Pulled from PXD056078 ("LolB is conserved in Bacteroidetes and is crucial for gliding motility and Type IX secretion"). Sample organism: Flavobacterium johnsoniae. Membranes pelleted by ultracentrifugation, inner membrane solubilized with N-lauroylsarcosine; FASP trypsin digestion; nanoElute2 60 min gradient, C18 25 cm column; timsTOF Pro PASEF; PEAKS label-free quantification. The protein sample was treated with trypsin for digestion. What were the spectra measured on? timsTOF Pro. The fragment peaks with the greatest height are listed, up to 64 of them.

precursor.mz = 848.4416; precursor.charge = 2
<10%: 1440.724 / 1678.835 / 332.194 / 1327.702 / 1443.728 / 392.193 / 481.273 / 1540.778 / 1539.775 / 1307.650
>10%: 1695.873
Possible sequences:
- GVVNPISVSFAGVDANK, carrying a sodium ion in place of a proton (+21.982 Da) at an undetermined site (prob. 0.40)
Neutral mass: 1694.869 Da
Ions assigned:
* 332.194 = y3
* 1440.724 = y14
* 1539.775 = y15
* 1540.778 = y15+i
* 1695.873 = p